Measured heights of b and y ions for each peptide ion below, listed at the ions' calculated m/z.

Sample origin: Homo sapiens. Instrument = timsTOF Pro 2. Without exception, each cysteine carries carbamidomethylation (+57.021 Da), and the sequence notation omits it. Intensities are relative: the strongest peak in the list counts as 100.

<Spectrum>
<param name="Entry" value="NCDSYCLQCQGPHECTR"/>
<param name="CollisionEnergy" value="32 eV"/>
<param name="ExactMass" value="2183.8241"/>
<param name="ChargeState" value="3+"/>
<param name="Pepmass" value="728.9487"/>
<mz_values>275.081 390.108 428.690 477.140 492.719 565.240 572.735 636.764 640.203 693.306 773.321 799.352 810.803 854.853 856.373 898.369 955.883 984.432 1041.376 1144.462</mz_values>
<intensity_values>48 56 100 56 98 59 42 53 71 77 68 62 43 86 35 52 80 28 54 36</intensity_values>
<annotation>"b2" "b3" "y7(2+)" "b4" "y8(2+)" "y4" "y9(2+)" "y10(2+)" "b5" "y11(2+)" "y12(2+)" "y6" "b13(2+)" "y13(2+)" "y7" "y14(2+)" "y15(2+)" "y8" "b8" "y9"</annotation>
</Spectrum>

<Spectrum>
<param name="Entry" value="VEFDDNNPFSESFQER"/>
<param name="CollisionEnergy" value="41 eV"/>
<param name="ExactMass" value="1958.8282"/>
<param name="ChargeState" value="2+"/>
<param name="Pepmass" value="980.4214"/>
<mz_values>304.162 376.187 432.220 579.289 606.241 666.321 720.284 795.363 834.326 882.395 931.379 1029.464 1078.448 1126.516 1240.559 1381.554 1584.656</mz_values>
<intensity_values>78 37 68 59 39 100 54 81 69 33 10 59 69 22 20 29 21</intensity_values>
<annotation>"y2" "b3" "y3" "y4" "b5" "y5" "b6" "y6" "b7" "y7" "b8" "y8" "b9" "y9" "y10" "b12" "y13"</annotation>
</Spectrum>

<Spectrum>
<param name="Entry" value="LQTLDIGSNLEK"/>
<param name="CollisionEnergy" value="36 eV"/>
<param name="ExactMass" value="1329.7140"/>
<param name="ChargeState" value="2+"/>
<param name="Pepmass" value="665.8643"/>
<mz_values>276.155 343.198 389.239 503.282 571.309 590.314 647.336 684.393 741.414 760.420 828.446 875.447 988.531 1055.573 1089.579</mz_values>
<intensity_values>63 66 58 50 64 50 100 21 67 38 19 38 23 64 63</intensity_values>
<annotation>"y2" "b3" "y3" "y4" "b5" "y5" "y6" "b6" "b7" "y7" "b8" "y8" "y9" "b10" "y10"</annotation>
</Spectrum>

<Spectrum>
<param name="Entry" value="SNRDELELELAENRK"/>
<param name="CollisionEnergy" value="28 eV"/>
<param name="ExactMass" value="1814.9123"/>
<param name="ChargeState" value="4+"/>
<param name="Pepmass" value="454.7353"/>
<mz_values>358.183 365.714 417.257 430.235 473.210 479.235 486.777 546.299 551.299 600.299 602.253 617.337 715.337 730.421 757.360 844.380 859.463 957.464 972.547</mz_values>
<intensity_values>41 26 22 34 23 33 26 50 38 36 100 56 30 85 16 22 59 17 29</intensity_values>
<annotation>"b3" "y6(2+)" "y3" "y7(2+)" "b4" "b8(2+)" "y8(2+)" "y4" "y9(2+)" "b10(2+)" "b5" "y5" "b6" "y6" "b13(2+)" "b7" "y7" "b8" "y8"</annotation>
</Spectrum>

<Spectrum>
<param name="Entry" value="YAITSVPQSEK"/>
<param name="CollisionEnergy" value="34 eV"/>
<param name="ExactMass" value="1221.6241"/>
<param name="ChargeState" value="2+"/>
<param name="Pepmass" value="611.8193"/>
<mz_values>235.108 363.187 588.299 687.367 774.399 875.447 947.483 988.531 1059.568</mz_values>
<intensity_values>65 42 69 53 21 100 76 67 46</intensity_values>
<annotation>"b2" "y3" "y5" "y6" "y7" "y8" "b9" "y9" "y10"</annotation>
</Spectrum>